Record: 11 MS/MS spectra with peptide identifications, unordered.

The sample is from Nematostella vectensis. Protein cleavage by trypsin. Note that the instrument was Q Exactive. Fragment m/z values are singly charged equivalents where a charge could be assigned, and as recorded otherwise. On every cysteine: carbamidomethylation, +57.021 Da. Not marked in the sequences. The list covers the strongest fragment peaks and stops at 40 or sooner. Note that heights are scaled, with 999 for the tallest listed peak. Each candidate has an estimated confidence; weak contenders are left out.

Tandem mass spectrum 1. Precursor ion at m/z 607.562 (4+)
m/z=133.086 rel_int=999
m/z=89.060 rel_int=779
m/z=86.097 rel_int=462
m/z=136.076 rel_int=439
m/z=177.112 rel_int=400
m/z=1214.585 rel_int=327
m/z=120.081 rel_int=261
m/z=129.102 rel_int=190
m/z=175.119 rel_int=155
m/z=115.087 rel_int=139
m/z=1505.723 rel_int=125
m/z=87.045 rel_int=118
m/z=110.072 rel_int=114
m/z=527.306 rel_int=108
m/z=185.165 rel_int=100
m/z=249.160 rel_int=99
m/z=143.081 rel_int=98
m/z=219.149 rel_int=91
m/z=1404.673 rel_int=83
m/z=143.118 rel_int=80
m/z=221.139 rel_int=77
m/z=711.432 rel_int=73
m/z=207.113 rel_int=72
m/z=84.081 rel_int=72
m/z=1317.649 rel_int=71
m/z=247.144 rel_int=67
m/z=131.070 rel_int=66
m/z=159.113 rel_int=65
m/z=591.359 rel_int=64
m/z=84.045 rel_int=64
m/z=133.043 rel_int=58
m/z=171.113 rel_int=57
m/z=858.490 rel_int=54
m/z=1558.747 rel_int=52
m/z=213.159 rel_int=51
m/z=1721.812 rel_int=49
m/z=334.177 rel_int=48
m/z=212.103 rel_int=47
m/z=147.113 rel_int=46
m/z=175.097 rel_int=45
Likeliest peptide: AASVFVLYATSCANNFALSHKR (confidence 0.90)
Fragment assignments: y1 175.119, y4 527.306, y6 711.432, y7 858.490, y11 1317.649, y12 1404.673, y13 1505.723, b2 143.081, y14-H2O 1558.747, y15-H2O 1721.812, b3-H2O 212.103, a2 115.087, int. SVF 334.177, imm K-NH3 84.081, imm L/I 86.097, imm H 110.072, imm F 120.081, imm C(cam) 133.043, imm Y 136.076

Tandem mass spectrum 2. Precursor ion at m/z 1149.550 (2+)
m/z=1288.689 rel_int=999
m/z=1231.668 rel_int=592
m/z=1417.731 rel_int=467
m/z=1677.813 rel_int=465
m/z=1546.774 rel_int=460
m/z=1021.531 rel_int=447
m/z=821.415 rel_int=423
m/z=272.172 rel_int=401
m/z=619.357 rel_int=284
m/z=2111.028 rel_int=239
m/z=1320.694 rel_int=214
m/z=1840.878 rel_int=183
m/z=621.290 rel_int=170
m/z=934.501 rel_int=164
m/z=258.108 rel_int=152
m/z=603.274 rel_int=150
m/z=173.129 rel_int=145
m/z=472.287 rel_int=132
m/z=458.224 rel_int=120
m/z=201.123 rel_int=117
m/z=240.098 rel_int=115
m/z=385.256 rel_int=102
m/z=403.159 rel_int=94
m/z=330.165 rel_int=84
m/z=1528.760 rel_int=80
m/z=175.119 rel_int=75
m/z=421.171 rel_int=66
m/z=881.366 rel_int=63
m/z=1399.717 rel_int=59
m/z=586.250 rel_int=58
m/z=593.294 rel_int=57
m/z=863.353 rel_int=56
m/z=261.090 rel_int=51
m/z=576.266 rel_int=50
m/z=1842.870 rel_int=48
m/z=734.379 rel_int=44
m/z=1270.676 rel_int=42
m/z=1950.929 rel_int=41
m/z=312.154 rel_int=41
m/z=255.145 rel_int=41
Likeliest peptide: AIEQYM[Oxidation]EEGPISISDFSLPR (confidence 0.99)
Fragment assignments: y1 175.119, y2 272.172, y3 385.256, y4 472.287, y5 619.357, y6 734.379, y7 821.415, y8 934.501, y9 1021.531, y11 1231.668, y12 1288.689, y13 1417.731, y14 1546.774, b7 881.366, y2-NH3 255.145, y12-H2O 1270.676, y13-H2O 1399.717, y14-H2O 1528.760, b7-H2O 863.353, int. IS-CO 173.129, int. IS 201.123, int. EQ-H2O 240.098, int. EQ 258.108, int. EQY-H2O 403.159, int. EQY 421.171

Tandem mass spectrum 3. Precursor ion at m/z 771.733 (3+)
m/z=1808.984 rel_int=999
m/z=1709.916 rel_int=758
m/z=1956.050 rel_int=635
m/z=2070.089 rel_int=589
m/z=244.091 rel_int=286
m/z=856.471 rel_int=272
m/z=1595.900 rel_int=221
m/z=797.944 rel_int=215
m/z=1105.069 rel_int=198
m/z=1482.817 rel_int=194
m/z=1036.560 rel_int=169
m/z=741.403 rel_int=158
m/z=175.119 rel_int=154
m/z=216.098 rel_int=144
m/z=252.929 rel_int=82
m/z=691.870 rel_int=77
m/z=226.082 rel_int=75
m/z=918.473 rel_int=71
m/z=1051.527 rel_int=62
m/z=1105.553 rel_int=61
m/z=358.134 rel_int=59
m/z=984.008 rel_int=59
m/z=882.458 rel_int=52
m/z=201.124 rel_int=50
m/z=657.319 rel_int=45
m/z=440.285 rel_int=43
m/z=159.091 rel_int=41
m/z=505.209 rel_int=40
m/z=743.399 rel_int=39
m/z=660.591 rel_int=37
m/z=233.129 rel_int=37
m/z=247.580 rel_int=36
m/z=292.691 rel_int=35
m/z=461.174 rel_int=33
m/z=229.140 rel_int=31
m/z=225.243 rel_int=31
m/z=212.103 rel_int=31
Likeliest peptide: NENFVDLVNTVTSTTLAYRR (confidence 0.90)
Fragment assignments: y1 175.119, y12^2+ 691.870, y13^2+ 741.403, y14^2+ 797.944, y15 1709.916, y16 1808.984, y17 1956.050, y18 2070.089, b2 244.091, b3 358.134, b4 505.209, b2-H2O 226.082, a2 216.098, int. TV 201.124

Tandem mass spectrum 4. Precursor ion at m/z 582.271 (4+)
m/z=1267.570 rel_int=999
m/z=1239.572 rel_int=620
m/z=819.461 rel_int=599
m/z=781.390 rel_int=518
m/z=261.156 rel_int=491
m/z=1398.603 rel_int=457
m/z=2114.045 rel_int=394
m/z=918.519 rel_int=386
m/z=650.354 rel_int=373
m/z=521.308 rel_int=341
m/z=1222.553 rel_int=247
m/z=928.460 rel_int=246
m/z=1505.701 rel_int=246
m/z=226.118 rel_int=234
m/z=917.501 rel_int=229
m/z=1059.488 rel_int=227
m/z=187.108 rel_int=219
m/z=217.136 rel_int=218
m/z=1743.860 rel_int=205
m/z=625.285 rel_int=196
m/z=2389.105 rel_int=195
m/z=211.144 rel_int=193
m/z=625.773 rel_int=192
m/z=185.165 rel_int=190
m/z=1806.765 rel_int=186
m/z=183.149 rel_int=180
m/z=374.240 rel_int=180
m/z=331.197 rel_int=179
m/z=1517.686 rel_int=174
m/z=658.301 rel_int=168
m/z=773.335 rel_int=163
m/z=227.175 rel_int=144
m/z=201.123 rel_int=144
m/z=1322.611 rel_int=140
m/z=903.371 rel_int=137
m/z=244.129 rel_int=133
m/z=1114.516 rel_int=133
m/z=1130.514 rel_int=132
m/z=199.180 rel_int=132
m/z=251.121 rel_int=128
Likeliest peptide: KAAEEEYTHAHMFMEFLNK (confidence 0.99)
Fragment assignments: y2 261.156, y3 374.240, y4 521.308, y5 650.354, y6 781.390, y7 928.460, y12 1505.701, b6 658.301, b9 1059.488, b10 1130.514, b11 1267.570, b12 1398.603, b13^2+ 773.335, y2-NH3 244.129, b11-H2O^2+ 625.285, b11-NH3^2+ 625.773, a11 1239.572

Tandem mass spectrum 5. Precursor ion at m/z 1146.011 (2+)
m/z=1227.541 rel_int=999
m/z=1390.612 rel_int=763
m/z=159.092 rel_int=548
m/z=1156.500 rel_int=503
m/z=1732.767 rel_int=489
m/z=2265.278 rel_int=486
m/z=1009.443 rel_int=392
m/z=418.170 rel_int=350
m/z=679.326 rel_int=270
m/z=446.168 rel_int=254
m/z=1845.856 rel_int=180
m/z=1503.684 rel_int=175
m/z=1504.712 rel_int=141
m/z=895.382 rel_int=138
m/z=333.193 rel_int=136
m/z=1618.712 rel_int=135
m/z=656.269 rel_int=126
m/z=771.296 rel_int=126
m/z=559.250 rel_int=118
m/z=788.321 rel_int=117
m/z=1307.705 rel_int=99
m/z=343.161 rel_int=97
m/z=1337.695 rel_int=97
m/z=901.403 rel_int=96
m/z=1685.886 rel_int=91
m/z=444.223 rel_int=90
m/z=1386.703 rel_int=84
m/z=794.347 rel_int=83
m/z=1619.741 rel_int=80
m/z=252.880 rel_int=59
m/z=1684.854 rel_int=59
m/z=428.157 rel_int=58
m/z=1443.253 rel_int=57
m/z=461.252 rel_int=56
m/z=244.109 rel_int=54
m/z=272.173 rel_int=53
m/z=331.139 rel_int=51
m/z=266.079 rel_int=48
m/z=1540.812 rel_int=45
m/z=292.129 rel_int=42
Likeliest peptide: DSGWLNDLYAFNTDSMQWK (confidence 0.99)
Fragment assignments: y2 333.193, y3 461.252, y5 679.326, y6 794.347, y7 895.382, y8 1009.443, y9 1156.500, y10 1227.541, y11 1390.612, y12 1503.684, y13 1618.712, y14 1732.767, y15 1845.856, b4 446.168, b5 559.250, b7 788.321, b8 901.403, y3-NH3 444.223, b4-H2O 428.157, b6-NH3 656.269, b7-NH3 771.296, a4 418.170, int. GW 244.109, int. SGW 331.139, int. LND 343.161, imm W 159.092

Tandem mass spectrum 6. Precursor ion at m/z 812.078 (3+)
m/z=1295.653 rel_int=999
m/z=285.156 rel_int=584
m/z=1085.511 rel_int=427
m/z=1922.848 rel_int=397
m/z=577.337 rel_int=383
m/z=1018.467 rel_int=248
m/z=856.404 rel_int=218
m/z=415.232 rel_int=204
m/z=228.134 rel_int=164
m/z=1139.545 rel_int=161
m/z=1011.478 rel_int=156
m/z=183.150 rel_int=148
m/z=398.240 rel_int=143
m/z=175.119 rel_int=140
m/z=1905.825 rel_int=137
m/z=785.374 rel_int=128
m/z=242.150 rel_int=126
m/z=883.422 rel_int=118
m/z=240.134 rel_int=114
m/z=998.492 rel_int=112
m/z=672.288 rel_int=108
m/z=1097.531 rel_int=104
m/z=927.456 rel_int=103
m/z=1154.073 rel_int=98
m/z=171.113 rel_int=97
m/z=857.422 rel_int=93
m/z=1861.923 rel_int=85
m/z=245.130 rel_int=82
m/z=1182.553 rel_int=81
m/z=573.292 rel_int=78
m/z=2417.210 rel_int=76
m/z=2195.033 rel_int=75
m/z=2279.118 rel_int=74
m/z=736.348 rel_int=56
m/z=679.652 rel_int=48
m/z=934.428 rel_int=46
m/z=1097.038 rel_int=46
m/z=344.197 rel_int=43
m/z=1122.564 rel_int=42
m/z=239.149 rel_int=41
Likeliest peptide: KIESDYFQKPISAAALNMHDR (confidence 0.99)
Fragment assignments: y1 175.119, y5 672.288, y6 785.374, y7 856.404, y8 927.456, y9 998.492, y10 1085.511, y12 1295.653, y16 1861.923, y19^2+ 1097.038, b5 573.292, b6 736.348, b7 883.422, b8 1011.478, b9-NH3 1122.564, int. LN 228.134, y19^2+ iso1 1097.531

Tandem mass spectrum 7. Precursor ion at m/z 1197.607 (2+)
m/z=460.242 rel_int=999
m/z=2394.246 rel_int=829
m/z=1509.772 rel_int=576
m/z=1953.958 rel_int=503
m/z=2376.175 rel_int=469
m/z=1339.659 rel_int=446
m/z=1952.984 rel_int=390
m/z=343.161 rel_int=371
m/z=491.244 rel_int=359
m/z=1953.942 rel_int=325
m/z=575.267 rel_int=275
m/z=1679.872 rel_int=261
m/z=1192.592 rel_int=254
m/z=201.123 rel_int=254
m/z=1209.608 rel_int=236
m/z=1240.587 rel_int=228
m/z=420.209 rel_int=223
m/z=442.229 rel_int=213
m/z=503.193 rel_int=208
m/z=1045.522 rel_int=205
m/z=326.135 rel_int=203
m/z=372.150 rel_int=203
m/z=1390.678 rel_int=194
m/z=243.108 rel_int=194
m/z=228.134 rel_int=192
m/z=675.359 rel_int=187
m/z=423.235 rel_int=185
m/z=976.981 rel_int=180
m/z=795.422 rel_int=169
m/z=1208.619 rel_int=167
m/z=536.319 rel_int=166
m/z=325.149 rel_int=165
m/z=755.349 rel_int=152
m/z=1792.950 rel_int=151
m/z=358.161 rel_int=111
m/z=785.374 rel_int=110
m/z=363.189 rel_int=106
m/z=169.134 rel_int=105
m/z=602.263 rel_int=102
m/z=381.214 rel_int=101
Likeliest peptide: NQEMVLSSALLMQQAQQIFSK (confidence 0.90)
Fragment assignments: y3 381.214, y10 1208.619, y15 1679.872, y16 1792.950, b2 243.108, b3 372.150, b4 503.193, b5 602.263

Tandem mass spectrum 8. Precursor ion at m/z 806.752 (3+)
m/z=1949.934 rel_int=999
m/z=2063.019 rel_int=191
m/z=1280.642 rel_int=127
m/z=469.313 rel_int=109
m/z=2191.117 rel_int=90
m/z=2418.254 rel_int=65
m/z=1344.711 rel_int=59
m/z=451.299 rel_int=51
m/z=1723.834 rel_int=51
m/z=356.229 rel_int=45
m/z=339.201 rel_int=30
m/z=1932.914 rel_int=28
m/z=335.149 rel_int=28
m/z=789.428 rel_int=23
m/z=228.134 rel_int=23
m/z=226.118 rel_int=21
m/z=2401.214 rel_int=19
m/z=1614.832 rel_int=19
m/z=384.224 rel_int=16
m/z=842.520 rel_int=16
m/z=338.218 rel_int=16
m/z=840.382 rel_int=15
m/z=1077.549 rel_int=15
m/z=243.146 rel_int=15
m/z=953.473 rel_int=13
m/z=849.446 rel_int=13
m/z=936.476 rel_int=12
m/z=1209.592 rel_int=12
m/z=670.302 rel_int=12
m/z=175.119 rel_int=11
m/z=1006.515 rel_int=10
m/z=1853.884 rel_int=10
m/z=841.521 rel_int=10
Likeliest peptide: INKLPESLQDIRELAYAECR (confidence 0.90)
Fragment assignments: y1 175.119, y2 335.149, y10 1280.642, y14 1723.834, y16 1949.934, y17 2063.019, y18 2191.117, b2 228.134, b3 356.229, b4 469.313, y16-NH3 1932.914, b3-H2O 338.218, b3-NH3 339.201, b4-H2O 451.299, p 2418.254, int. NK 243.146, int. PESLQD 670.302

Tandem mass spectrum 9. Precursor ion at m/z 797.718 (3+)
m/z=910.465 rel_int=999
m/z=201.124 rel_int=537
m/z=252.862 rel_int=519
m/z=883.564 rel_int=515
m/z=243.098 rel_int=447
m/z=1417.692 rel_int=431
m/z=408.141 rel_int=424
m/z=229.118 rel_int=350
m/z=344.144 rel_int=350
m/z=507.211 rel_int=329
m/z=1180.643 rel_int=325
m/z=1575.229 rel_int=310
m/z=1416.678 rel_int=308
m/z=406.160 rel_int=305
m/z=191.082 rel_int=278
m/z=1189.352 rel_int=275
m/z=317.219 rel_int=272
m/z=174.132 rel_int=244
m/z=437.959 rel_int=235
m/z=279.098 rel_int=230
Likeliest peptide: [Acetyl]-AEYDLDILTSNGFSDMLFGLK (confidence 0.90)
Fragment assignments: y3 317.219, y8 910.465, y13 1416.678, b2 243.098, b3 406.160, int. DLD 344.144, int. EYD 408.141, int. YDLD 507.211, y13 iso1 1417.692

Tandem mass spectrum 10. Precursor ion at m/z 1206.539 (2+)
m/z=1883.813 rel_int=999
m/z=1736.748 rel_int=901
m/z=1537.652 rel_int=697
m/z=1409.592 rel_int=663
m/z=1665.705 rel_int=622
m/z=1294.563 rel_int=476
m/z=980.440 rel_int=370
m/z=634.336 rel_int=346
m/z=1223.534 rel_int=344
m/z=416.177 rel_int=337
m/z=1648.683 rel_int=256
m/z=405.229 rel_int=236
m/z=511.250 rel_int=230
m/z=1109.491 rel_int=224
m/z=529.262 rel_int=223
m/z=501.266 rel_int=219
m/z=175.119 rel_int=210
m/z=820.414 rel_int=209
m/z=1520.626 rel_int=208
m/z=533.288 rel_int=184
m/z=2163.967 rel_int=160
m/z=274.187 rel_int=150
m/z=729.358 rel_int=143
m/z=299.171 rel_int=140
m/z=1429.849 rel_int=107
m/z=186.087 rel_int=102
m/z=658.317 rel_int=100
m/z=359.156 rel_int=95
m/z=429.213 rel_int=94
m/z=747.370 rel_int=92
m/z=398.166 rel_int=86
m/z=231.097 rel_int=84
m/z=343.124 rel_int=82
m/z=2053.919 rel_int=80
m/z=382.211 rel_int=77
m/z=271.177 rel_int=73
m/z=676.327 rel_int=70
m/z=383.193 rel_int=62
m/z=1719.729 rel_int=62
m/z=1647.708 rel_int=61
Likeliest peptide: TEQGIFAQQDANECWTQMVR (confidence 0.99)
Fragment assignments: y1 175.119, y2 274.187, y3 405.229, y4 533.288, y5 634.336, y6 820.414, y7 980.440, y8 1109.491, y9 1223.534, y10 1294.563, y11 1409.592, y12 1537.652, y13 1665.705, y14 1736.748, y15 1883.813, y17 2053.919, b2 231.097, b3 359.156, b4 416.177, b5 529.262, b6 676.327, b7 747.370, y12-NH3 1520.626, y13-H2O 1647.708, y13-NH3 1648.683, y14-NH3 1719.729, y18-H2O 2163.967, b4-H2O 398.166, b5-H2O 511.250, b6-H2O 658.317, b7-H2O 729.358, a5 501.266, int. QG 186.087, int. QGI 299.171

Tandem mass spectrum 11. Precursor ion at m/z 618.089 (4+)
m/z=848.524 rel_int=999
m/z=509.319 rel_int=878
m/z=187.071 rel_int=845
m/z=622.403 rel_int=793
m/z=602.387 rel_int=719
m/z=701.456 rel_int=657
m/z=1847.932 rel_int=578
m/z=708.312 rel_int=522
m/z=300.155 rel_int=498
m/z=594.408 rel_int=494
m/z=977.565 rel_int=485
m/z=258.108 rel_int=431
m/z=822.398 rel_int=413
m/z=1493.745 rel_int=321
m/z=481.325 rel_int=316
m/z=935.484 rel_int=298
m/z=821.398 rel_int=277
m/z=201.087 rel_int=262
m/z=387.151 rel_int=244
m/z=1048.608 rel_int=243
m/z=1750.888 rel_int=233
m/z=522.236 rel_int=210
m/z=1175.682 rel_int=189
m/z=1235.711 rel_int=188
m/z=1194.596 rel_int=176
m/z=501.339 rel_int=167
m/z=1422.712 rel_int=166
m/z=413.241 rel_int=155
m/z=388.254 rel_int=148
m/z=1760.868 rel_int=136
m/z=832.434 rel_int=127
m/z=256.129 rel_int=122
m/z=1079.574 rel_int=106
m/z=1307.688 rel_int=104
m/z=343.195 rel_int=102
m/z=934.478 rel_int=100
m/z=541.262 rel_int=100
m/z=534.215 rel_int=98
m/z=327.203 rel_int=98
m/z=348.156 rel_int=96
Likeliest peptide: GRVPVIPSAVADLDESNFDKIVK (confidence 0.90)
Fragment assignments: y5 602.387, y9 1079.574, y10 1194.596, y11 1307.688, y12 1422.712, y13 1493.745, y15^2+ 832.434, y16 1750.888, y17 1847.932, b5 509.319, b6 622.403, b18^2+ 934.478, a5 481.325, a6 594.408, int. PSA 256.129, int. ADL 300.155, int. PSAVAD 541.262